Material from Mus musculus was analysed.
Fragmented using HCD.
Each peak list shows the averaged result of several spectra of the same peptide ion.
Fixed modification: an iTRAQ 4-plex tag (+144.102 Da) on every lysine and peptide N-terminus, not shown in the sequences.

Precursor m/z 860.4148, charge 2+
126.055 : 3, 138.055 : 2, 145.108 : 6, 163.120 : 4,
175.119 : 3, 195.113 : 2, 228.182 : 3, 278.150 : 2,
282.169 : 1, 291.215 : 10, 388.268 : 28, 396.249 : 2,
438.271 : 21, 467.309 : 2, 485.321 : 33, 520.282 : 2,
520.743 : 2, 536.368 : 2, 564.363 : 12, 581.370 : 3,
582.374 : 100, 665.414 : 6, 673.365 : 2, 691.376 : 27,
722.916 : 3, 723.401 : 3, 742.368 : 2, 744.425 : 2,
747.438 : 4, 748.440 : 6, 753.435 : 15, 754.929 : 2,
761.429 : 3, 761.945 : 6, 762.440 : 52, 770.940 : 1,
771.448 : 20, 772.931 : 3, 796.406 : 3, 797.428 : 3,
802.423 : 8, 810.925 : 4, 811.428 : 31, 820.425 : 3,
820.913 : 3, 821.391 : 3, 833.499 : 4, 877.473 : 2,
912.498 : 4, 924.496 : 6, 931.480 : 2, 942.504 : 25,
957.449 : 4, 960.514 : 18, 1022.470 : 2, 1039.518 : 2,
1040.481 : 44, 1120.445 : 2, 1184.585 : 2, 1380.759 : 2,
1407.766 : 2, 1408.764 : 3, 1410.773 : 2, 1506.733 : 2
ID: HRPSS[Phospho]PAT[Phospho]PPPK
Estimated confidence: 0.85
Could also be: HRPS[Phospho]SPAT[Phospho]PPPK (0.10)
PTMs: phosphorylation on S5 and phosphorylation on T8 | Molecular formula: C64[13C]6H116N20[15N]2O24P2 | Monoisotopic mass: 1718.8150 Da | Explained intensity: 58% | Protein match: Serine/arginine repetitive matrix protein 1 (Srrm1, Q52KI8) | Organism: Mus musculus
Interpreted peaks, taking the likeliest candidate:
mz,ion
291.22,y1
388.27,y2
485.32,y3
582.37,y4
931.48,y7
282.17,b1
438.27,b2
957.45,b7
467.31,y3-H2O
564.36,y4-H2O
665.41,y5-H3PO4
833.50,y7-H3PO4
1184.59,y10-H3PO4
691.38,b5-H3PO4
1040.48,b8-H3PO4
1120.45,b8-H2O
520.74,b8-H3PO4(2+)
811.43,prec-H3PO4(2+)
195.11,int(PP)
145.11,whole tag